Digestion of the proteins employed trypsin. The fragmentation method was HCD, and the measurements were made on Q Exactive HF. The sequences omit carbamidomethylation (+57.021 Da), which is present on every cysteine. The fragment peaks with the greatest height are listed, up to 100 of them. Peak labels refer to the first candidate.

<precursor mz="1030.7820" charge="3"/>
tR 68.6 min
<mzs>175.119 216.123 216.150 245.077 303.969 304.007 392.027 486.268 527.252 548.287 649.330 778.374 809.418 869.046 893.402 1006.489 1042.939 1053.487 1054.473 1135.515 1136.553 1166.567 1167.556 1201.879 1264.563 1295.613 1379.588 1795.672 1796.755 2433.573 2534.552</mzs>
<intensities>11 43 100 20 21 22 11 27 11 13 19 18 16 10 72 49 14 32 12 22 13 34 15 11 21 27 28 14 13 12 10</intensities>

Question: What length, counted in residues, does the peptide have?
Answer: Residues: 26.

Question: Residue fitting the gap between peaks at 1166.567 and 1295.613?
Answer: Spacing 129.046 -> glutamate (E), residue mass 129.043.

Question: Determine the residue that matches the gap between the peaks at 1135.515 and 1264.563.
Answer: gap=129.048; residue=glutamate (E); residue mass=129.043

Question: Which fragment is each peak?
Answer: 175.12 (y1) | 548.29 (y4) | 649.33 (y5) | 778.37 (y6) | 893.40 (y7) | 1006.49 (y8) | 1135.52 (y9) | 1264.56 (y10) | 1379.59 (y11) | 486.27 (b4) | 809.42 (b7) | 1053.49 (b9) | 527.25 (b9^2) | 1166.57 (b10) | 1295.61 (b11) | 1042.94 (b18^2) | 245.08 (int(ED))

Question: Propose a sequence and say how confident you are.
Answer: {"VETRPPEDEIEGDDEDEELDETMLER": "confident, 99%"}

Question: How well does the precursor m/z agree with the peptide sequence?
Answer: The calculated m/z comes out at 1030.7787, for an error of +3.2 ppm.

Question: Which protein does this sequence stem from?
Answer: Mitochondrial import receptor subunit TOM22 homolog (tomm22, Q6IQJ1), residues 14 to 39.

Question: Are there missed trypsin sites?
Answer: There are none.